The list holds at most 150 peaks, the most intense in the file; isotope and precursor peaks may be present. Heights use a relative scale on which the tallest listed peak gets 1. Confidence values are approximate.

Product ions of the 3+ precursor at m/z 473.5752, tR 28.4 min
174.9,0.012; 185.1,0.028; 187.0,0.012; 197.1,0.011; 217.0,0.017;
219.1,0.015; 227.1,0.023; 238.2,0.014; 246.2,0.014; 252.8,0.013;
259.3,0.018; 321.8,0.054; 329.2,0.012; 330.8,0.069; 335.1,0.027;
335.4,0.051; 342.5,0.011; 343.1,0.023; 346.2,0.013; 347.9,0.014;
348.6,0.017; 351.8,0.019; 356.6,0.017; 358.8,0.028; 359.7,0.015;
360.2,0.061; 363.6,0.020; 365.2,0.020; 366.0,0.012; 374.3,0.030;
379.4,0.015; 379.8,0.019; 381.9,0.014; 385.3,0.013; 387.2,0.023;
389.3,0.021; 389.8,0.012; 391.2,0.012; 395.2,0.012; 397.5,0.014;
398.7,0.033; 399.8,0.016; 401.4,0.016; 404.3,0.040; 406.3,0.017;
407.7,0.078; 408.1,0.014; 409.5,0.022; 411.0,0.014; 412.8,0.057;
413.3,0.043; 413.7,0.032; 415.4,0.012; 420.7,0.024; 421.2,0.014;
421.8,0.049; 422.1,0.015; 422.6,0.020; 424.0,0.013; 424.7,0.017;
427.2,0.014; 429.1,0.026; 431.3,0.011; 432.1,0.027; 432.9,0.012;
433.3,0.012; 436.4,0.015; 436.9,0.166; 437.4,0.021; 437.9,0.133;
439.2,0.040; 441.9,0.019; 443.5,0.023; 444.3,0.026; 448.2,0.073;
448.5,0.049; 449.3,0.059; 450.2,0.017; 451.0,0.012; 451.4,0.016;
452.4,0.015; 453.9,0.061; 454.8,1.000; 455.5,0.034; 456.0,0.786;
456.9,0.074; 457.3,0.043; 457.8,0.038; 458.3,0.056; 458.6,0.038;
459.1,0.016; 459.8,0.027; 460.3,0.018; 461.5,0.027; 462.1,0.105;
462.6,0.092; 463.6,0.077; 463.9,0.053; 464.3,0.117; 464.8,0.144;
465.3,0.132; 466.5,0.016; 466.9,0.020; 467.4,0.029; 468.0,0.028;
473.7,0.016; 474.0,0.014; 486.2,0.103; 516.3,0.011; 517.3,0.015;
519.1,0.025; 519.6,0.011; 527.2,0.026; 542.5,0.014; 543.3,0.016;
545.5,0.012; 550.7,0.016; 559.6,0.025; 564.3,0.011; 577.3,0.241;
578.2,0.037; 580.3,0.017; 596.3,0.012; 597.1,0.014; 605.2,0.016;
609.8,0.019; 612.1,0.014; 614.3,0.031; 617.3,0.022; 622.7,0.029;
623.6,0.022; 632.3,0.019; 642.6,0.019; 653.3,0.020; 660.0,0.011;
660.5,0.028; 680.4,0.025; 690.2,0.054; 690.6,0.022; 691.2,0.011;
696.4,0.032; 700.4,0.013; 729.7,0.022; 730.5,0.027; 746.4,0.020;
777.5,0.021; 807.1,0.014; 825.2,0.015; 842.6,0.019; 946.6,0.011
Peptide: LKNGNDSLEIC[Carbamidomethyl]R
Match probability: 0.99
Error: +3.8 ppm; Explained intensity: 8%; Precursor neutral mass: 1417.704 Da; Order not fixed by the main ion series: L1-N5, S7-L8, C11-R12
Identified fragments: 335.1: y2+, 448.2: y3+, 577.3: y4+, 777.5: y6+, 527.2: b5+, 486.2: b9++, 578.2: y4+ M+1

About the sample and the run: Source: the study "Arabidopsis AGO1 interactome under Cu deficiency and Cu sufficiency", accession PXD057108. Sample from Arabidopsis thaliana. Conditions of this sample: strain: Col-0; material: seedlings; time: 12 days growth; extract: Strep-Tactin affinity purification of TST-AGO1 complexes. Digestion: trypsin. Instrument: Orbitrap Fusion, CID. Fragment masses are of low resolution, good to about 0.5 m/z.